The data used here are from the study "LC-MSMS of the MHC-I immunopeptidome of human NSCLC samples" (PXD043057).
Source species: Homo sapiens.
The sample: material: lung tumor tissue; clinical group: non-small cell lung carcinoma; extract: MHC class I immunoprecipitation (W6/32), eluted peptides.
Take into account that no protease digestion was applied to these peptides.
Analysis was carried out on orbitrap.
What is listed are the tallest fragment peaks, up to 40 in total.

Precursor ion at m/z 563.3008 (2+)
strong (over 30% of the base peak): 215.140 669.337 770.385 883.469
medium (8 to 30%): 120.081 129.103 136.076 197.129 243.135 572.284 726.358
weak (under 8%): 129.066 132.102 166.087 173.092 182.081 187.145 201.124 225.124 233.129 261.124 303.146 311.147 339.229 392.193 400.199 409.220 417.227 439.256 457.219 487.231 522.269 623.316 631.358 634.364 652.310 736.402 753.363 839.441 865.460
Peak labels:
  120.081 Imm-F
  136.076 Imm-Y
  166.087 y1
  215.140 a2
  225.124 b2-H2O
  233.129 int. PY-CO
  243.135 b2
  261.124 int. PY
  392.193 y3-NH3
  409.220 y3
  417.227 int. PYR
  439.256 b4-H2O
  572.284 y4
  652.310 y5-NH3
  669.337 y5
  753.363 y6-NH3
  770.385 y6
  865.460 y7-H2O
  883.469 y7
Assignment: EIITPYRSF (99%)
Calculated monoisotopic mass: 1124.5866 Da
Precursor mass error: +0.4 ppm
Cleavages seen: 6 of 8
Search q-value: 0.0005
From protein: Arf-GAP with Rho-GAP domain, ANK repeat and PH domain-containing protein 2 (ARAP2, Q8WZ64)
Protein's organism: Homo sapiens
Precursor neutral mass: 1124.587 Da
Residues whose order the peaks leave open: E1-I2, R7-S8